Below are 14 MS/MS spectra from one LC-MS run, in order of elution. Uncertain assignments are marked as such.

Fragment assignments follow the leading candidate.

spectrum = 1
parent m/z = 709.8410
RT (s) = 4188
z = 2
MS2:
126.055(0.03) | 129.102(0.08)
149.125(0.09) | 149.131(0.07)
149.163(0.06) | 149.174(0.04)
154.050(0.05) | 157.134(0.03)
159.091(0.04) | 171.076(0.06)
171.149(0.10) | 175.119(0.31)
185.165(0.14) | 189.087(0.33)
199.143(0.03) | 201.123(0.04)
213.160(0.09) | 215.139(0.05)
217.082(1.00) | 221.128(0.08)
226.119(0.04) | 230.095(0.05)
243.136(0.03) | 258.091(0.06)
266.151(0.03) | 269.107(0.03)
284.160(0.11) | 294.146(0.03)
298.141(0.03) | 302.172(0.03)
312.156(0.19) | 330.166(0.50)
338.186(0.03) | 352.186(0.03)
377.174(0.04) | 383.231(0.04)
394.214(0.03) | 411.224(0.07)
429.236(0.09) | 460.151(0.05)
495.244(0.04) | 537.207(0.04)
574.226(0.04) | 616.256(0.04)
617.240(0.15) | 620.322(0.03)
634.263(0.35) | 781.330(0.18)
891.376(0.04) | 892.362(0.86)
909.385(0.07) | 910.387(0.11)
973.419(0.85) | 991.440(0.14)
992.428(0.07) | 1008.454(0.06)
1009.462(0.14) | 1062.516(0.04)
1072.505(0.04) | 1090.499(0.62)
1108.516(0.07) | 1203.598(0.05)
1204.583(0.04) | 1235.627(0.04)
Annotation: no ion series assigned
Candidate: no reliable match

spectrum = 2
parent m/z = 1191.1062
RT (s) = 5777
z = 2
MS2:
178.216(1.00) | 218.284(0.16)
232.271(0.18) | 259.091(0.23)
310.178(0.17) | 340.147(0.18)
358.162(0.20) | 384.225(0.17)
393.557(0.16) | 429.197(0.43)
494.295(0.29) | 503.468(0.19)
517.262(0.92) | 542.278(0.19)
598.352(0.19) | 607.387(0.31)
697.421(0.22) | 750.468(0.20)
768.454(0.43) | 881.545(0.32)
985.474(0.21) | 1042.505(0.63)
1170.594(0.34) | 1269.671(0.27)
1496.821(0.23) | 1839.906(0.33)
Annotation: 517.26 (y5), 985.47 (y9), 1042.51 (y10), 1170.59 (y11), 1269.67 (y12), 1496.82 (y14), 1839.91 (y17), 259.09 (b2), 358.16 (b3), 429.20 (b4), 542.28 (b5), 340.15 (b3-H2O)
Candidate: EEVAILDDNLVKGPEELPTGN[+0.9840]K [0.85]

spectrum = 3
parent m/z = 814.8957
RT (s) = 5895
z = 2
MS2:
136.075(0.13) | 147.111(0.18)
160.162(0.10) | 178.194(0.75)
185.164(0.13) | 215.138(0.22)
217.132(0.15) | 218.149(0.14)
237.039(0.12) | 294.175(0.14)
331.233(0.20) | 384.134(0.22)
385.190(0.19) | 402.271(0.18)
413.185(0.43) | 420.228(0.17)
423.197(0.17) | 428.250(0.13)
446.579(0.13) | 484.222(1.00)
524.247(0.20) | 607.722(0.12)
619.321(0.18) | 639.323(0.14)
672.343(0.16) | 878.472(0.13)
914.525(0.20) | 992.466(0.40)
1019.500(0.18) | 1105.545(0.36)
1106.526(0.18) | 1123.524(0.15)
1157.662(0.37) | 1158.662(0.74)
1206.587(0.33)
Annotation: 147.11 (y1), 420.23 (y3), 619.32 (y5), 992.47 (y9), 1105.55 (y10), 1206.59 (y11), 672.34 (y12(2+)), 423.20 (b4), 524.25 (b5)
Candidate: GDIHTLGC[+57.0215]GVAQC[+57.0215]LK [0.99]

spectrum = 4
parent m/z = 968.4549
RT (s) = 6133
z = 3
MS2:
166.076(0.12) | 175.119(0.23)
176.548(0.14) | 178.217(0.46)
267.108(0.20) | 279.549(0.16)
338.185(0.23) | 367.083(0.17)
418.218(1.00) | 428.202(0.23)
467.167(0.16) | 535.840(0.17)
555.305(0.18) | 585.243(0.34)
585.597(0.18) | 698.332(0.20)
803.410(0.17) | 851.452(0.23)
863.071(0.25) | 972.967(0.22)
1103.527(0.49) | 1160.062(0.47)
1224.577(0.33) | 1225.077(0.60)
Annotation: 175.12 (y1), 418.22 (y3), 972.97 (y16(2+)), 1103.53 (y18(2+)), 1160.06 (y19(2+)), 1224.58 (y20(2+)), 585.24 (b5), 698.33 (b6), 267.11 (HE internal), 1225.08 (y20(2+) iso1)
Candidate: GNFHEIFNLTENERPLAVC[+57.0215]EN[+0.9840]GWR [0.90]

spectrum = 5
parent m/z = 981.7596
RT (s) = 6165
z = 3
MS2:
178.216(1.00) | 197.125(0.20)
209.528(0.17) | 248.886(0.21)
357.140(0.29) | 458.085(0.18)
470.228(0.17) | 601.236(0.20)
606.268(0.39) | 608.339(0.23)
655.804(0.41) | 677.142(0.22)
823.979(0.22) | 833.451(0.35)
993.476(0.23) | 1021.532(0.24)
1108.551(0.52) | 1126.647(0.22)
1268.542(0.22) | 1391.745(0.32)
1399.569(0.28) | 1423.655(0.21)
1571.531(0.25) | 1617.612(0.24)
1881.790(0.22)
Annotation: 608.34 (y5), 833.45 (y7), 993.48 (y8), 1268.54 (y10), 1399.57 (y11), 601.24 (b5), 357.14 (PSGD internal), 470.23 (PSGDL internal)
Candidate: C[+57.0215]PEDVSSSVLPSGDLMC[+57.0215]DC[+57.0215]PQGYQLK picked at isotope +1 [0.60]

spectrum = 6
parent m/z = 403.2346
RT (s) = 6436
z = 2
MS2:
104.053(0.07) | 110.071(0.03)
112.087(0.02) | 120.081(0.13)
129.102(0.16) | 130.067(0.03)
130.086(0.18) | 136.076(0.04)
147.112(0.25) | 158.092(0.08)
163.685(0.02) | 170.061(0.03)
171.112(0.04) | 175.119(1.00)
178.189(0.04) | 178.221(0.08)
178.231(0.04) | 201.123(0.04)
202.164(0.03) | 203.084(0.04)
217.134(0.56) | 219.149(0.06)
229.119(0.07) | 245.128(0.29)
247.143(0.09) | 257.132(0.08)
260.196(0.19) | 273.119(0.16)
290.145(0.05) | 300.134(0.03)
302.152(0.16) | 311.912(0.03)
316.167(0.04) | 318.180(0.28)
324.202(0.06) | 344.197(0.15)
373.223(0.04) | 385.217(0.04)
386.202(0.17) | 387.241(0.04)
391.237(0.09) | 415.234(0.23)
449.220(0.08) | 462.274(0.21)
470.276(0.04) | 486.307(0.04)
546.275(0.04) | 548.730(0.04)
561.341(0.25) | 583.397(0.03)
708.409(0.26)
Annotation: 147.11 (y1), 260.20 (y2), 391.24 (y3), 462.27 (y4), 561.34 (y5), 708.41 (y6), 245.13 (b2), 344.20 (b3), 415.23 (b4), 546.28 (b5), 129.10 (y1-H2O), 130.09 (y1-NH3), 373.22 (y3-H2O), 217.13 (a2), 387.24 (a4), 171.11 (VA internal), 203.08 (AM internal), 219.15 (FV-CO internal), 247.14 (FV internal), 302.15 (VAM internal), 316.17 (AMI internal), 318.18 (FVA internal), 449.22 (FVAM internal), 104.05 (immonium M), 120.08 (immonium F)
Candidate: PFVAMIK [0.99]

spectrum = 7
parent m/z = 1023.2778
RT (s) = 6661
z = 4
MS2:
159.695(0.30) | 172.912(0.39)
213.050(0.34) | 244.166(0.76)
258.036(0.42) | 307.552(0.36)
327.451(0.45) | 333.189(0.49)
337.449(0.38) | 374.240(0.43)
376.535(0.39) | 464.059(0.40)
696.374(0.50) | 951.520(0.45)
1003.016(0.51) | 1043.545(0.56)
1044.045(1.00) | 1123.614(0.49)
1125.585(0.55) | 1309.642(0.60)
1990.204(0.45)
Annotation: 244.17 (y2), 1125.59 (y10), 374.24 (b3)
Candidate: FILLFYLVFYGFLTAMFTLTM[+15.9949]WVMLQTVSDHTPK [0.20]; alternatively FILLFYLVFYGFLTAM[+15.9949]FTLTMWVMLQTVSDHTPK [0.20]; alternatively FILLFYLVFYGFLTAMFTLTMWVM[+15.9949]LQTVSDHTPK [0.15]

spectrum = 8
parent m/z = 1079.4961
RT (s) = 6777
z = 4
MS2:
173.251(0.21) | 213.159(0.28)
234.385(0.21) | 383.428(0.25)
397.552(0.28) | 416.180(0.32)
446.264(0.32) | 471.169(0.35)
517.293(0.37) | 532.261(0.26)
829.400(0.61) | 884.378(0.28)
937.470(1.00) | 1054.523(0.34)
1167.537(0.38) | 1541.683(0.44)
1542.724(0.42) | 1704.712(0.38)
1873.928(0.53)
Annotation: 446.26 (y4), 517.29 (y5), 1054.52 (y10), 1873.93 (y18), 937.47 (y18(2+)), 1167.54 (y22(2+)), 416.18 (b5), 829.40 (b9), 1541.68 (b15), 471.17 (PEED internal)
Candidate: SAGAEVKGEPEEDLEYFEC[+57.0215]SNVPVSTINHAFSSSEAGIEK picked at isotope +1 [0.60]

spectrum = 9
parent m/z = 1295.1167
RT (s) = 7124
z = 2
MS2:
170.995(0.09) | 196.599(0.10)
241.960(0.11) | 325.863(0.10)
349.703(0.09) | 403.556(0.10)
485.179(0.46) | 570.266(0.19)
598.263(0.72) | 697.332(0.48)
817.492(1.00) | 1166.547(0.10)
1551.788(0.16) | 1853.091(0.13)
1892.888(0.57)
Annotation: 817.49 (y7), 1551.79 (y14), 485.18 (b4), 598.26 (b5), 697.33 (b6), 570.27 (a5)
Candidate: YN[-17.0265]SHLVPEDGTLTC[+57.0215]SDPGIYVLR [0.35]

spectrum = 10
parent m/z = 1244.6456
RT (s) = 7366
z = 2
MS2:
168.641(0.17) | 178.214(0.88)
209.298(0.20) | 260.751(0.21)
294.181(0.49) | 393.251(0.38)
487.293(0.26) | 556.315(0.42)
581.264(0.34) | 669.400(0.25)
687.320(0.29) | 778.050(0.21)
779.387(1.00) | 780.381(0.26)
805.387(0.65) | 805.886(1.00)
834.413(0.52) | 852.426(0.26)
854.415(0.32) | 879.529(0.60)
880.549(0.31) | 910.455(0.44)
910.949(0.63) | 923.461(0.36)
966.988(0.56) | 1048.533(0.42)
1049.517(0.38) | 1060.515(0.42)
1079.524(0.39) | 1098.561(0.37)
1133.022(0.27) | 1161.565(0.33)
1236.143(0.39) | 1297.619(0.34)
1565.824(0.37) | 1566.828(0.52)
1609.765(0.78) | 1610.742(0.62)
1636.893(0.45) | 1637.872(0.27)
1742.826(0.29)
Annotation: 294.18 (y2), 393.25 (y3), 556.32 (y4), 669.40 (y5), 879.53 (y7), 1565.82 (y13), 1636.89 (y14), 581.26 (b6), 852.43 (b9), 923.46 (b10), 1060.52 (b11), 1161.57 (b12), 1609.77 (b16), 805.39 (b16(2+)), 910.46 (b18(2+)), 966.99 (b19(2+)), 1048.53 (b20(2+)), 834.41 (b9-H2O), 687.32 (b14-H2O(2+)), 1236.14 (precursor-NH3(2+)), 487.29 (PILY internal), 805.89 (b16(2+) iso1), 910.95 (b18(2+) iso1), 1566.83 (y13 iso1)
Candidate: TGLGHDASIAHTETFAPILYVFK [0.90]

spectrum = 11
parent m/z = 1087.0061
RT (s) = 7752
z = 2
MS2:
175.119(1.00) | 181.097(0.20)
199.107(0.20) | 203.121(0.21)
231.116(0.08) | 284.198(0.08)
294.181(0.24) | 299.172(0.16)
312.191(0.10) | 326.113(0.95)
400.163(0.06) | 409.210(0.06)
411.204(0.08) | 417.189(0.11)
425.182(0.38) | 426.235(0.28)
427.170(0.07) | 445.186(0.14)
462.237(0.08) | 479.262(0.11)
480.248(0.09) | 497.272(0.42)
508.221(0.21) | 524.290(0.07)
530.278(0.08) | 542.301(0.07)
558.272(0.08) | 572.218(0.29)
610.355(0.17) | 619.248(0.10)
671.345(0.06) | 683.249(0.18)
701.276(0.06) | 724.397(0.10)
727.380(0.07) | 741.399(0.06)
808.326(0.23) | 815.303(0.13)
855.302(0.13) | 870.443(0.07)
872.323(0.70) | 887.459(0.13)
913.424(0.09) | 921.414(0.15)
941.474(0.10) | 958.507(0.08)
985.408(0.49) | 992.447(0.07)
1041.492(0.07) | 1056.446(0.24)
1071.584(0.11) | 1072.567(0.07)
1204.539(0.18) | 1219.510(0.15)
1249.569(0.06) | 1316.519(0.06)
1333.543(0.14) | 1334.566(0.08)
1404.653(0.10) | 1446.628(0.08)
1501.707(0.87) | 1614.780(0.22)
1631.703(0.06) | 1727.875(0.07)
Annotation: 175.12 (y1), 326.11 (y2), 425.18 (y3), 572.22 (y4), 815.30 (y6), 872.32 (y7), 985.41 (y8), 1056.45 (y9), 1219.51 (y10), 1333.54 (y11), 1446.63 (y12), 1631.70 (y14), 231.12 (b2), 542.30 (b5), 727.38 (b7), 508.22 (y4-CH4SO), 683.25 (y5-H2O), 808.33 (y7-CH4SO), 855.30 (y7-NH3), 921.41 (y8-CH4SO), 992.45 (y9-CH4SO), 1316.52 (y11-NH3), 411.20 (b4-H2O), 524.29 (b5-H2O), 203.12 (a2), 181.10 (PT-H2O internal), 199.11 (PT internal), 294.18 (PTI-H2O internal), 299.17 (INA internal), 312.19 (PTI internal), 426.24 (PTIN internal), 462.24 (AINY internal), 497.27 (PTINA internal), 610.36 (PTINAI internal)
Candidate: MVPTINAINYALGNEM[+15.9949]VC[+47.9847]R [0.90]

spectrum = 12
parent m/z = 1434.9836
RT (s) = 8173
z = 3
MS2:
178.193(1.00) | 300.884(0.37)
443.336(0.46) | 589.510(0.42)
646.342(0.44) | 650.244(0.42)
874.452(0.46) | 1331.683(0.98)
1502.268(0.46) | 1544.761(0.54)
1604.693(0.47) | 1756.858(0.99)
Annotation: 646.34 (y6), 874.45 (y8), 1331.68 (y12), 1544.76 (y14), 1756.86 (y16), 650.24 (b7)
Candidate: GDEGAGYTDVYGDYRPLFDNPQDPDNVSLQEVEAEALSR picked at isotope +1 [0.60]

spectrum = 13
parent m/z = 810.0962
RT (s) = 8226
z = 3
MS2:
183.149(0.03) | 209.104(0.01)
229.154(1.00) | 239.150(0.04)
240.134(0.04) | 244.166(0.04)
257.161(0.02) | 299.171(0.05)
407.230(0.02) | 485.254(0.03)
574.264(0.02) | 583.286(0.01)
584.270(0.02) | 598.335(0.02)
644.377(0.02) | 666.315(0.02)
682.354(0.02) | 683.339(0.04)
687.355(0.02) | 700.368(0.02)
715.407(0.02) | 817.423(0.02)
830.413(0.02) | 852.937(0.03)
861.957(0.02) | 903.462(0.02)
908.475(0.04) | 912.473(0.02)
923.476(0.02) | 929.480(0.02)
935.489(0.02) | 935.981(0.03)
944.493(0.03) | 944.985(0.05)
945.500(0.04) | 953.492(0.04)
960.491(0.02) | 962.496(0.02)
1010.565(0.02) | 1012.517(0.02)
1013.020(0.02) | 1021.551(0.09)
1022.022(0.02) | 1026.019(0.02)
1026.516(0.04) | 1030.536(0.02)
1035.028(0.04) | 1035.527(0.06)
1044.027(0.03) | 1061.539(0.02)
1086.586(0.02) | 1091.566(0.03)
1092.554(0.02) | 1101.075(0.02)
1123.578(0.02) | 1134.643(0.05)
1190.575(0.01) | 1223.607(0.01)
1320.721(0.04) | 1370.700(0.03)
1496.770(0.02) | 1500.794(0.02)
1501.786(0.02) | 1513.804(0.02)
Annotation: 229.15 (y2), 1086.59 (y19(2+)), 257.16 (b2), 700.37 (b6), 1061.54 (b9), 1190.58 (b10), 1513.80 (b13), 962.50 (b17(2+)), 1044.03 (b18(2+)), 1010.57 (y9-H2O), 239.15 (b2-H2O), 240.13 (b2-NH3), 583.29 (b5-H2O), 584.27 (b5-NH3), 682.35 (b6-H2O), 683.34 (b6-NH3), 830.41 (b7-NH3), 929.48 (b8-NH3), 1496.77 (b13-NH3), 817.42 (b14-NH3(2+)), 852.94 (b15-NH3(2+)), 903.46 (b16-NH3(2+)), 953.49 (b17-H2O(2+)), 1035.03 (b18-H2O(2+)), 1035.53 (b18-NH3(2+)), 1091.57 (b19-H2O(2+)), 209.10 (HA internal)
Candidate: QKTENVFVDEPLIHATTYIPL [0.90]

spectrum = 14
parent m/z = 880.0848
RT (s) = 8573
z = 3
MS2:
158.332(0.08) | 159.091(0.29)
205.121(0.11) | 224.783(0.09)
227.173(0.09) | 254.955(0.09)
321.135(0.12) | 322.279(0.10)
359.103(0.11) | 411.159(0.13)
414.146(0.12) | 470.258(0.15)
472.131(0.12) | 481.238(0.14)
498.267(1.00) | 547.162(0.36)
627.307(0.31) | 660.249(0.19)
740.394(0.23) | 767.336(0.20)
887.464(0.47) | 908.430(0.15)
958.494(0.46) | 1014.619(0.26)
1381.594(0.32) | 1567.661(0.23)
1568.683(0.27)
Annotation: 498.27 (y4), 627.31 (y5), 740.39 (y6), 887.46 (y7), 958.49 (y8), 359.10 (b3), 547.16 (b5), 660.25 (b6), 1381.59 (b13), 1567.66 (b14), 481.24 (y4-NH3), 472.13 (b4-H2O), 227.17 (LL internal), 411.16 (HASD internal), 159.09 (immonium W)
Candidate: C[+57.0215]Q[-17.0265]SMGLLPTHASDWLAFIEPPER [0.40]

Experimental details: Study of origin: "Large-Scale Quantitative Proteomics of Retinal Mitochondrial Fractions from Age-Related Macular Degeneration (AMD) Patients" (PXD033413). Organism: Homo sapiens. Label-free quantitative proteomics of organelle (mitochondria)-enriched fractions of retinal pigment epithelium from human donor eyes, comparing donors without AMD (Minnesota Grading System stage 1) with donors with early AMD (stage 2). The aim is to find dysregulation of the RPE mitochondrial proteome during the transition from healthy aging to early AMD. Experimental condition: material: retinal pigment epithelium, organelle-enriched fraction; clinical group: early AMD (Minnesota Grading System stage 2). The enzyme used for digestion was trypsin. Analysis was carried out on Orbitrap Fusion Lumos.